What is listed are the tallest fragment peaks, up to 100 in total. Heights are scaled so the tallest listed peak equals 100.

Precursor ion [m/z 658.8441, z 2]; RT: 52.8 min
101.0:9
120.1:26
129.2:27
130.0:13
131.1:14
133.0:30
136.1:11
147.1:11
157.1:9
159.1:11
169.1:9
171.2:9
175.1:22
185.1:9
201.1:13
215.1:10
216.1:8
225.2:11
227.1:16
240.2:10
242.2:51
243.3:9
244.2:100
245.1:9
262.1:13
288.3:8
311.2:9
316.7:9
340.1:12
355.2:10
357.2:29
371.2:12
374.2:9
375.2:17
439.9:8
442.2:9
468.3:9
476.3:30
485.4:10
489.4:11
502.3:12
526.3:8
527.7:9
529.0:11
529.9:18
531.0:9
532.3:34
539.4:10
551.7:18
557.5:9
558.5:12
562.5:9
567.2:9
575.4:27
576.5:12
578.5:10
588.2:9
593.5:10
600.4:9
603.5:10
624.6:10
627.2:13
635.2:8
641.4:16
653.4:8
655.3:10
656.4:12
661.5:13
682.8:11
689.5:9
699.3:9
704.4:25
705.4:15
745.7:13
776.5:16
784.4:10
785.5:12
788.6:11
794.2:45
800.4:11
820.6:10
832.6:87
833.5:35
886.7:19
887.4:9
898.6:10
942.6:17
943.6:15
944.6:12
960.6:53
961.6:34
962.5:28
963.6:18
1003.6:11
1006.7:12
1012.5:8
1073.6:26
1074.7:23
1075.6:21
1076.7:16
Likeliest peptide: DQLQQEVTSLR, probability 0.99
Modifications: none; Molecular formula: C54H93N17O21; Calculated mass: 1315.6732 Da; Matched intensity: 35%; Source protein: Pre-mRNA-splicing regulator WTAP (TGME49_212960, S8GRH6); Position in protein: 214-224; Order not fixed by the main ion series: D1-Q2
Ions assigned: {"175.1": "y1", "288.3": "y2", "375.2": "y3", "476.3": "y4", "575.4": "y5", "704.4": "y6", "832.6": "y7", "960.6": "y8", "1073.6": "y9", "244.2": "b2", "357.2": "b3", "485.4": "b4", "227.1": "b2-NH3", "340.1": "b3-NH3", "468.3": "b4-NH3", "1012.5": "b9-NH3", "576.5": "y5 M+1", "705.4": "y6 M+1", "833.5": "y7 M+1", "961.6": "y8 M+1"}

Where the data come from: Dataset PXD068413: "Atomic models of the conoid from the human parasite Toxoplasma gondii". Taxonomy: Toxoplasma gondii. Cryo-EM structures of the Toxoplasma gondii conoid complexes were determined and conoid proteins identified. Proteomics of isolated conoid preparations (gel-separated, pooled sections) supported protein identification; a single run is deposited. The digesting enzyme was trypsin. Instrument used: Orbitrap Eclipse. MS2 resolution: low (0.5 m/z tolerance).